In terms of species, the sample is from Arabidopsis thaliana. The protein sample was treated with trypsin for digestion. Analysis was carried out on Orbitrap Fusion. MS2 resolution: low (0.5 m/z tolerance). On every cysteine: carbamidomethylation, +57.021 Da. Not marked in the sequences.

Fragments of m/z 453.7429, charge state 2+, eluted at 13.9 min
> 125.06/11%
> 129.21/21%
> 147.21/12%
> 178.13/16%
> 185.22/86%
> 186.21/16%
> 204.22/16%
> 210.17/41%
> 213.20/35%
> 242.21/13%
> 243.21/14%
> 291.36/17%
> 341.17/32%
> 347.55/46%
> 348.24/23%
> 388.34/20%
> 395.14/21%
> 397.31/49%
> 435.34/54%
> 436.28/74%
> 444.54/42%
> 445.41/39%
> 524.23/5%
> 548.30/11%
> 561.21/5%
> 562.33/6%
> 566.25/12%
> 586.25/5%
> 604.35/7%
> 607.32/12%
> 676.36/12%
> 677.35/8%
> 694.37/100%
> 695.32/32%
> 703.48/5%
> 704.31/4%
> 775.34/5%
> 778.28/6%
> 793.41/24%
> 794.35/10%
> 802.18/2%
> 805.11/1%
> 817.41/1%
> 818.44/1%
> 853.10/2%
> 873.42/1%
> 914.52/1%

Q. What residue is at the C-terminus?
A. Residue: lysine (K).

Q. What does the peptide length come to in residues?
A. The peptide is 8 residues long.

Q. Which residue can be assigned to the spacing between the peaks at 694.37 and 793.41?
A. That is a gap of 99.04, so it matches valine (V) (residue mass 99.07).

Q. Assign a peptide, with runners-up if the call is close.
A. IVSHEHGK (confidence 98%)

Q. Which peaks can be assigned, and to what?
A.
mz,ion
694.37,y6
185.22,a2
397.31,y7^2
347.55,y6^2
444.54,p-H2O^2
213.20,b2
695.32,y6 isotope
341.17,y3
793.41,y7
129.21,y1-H2O
388.34,y7-H2O^2
204.22,y2
676.36,y6-H2O
566.25,b5
147.21,y1
607.32,y5
548.30,b5-H2O
794.35,y7 isotope
775.34,y7-H2O
703.48,b6

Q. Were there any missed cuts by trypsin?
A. None present.

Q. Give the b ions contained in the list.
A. b2, b5 and b6.

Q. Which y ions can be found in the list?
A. y1, y2, y3, y5, y6 and y7.